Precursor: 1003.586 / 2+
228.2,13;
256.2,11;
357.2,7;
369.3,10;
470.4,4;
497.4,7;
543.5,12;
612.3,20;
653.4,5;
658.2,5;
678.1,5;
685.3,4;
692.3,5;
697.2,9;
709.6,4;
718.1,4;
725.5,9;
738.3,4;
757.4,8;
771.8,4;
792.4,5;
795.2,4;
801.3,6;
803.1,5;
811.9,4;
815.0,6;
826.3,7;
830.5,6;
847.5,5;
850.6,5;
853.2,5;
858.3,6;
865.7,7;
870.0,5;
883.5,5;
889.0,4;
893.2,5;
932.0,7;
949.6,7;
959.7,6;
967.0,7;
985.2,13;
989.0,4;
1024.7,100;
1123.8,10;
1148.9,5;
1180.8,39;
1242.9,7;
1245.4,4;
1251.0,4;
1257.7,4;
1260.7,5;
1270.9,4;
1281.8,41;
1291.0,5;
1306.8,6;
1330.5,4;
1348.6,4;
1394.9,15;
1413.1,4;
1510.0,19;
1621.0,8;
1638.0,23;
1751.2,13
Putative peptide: [Carbamidomethyl]-VVLQDLTGVPAVVDLAALR [70%]
Neutral mass: 2005.157 Da
Assignments: a2 at 228.2, b2 at 256.2, b3 at 369.3, b4 at 497.4, y5 at 543.5, b5 at 612.3, b6 at 725.5, y7 at 757.4, b8-H2O at 865.7, b8 at 883.5, y10 at 1024.7, y11 at 1123.8, y12 at 1180.8, y13 at 1281.8, y14 at 1394.9, y15 at 1510.0, y16-NH3 at 1621.0, y16 at 1638.0, y17 at 1751.2

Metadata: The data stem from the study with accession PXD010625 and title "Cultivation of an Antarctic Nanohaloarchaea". The study cultivates the Antarctic nanohaloarchaeon Candidatus Nanohaloarchaeum antarcticus and shows it depends on the haloarchaeal host Halorubrum lacusprofundi. Proteomics of an enrichment co-culture rich in the nanohaloarchaeon assessed its metabolic pathways and the very large SPEARE protein. Protein from one culture was separated by gel electrophoresis into molecular-weight slices, and each slice was analysed. The sample: run type: fraction series; organism: Candidatus Nanohaloarchaeum antarcticus with Halorubrum lacusprofundi (enrichment co-culture); material: cells (whole cell protein extract); extract: SDS-PAGE gel slice, in-gel trypsin digest; fraction: gel slice 175-315 kDa. Digestion protease: trypsin. MS used: Orbitrap Fusion Lumos. Fragment tolerance: 0.5 m/z.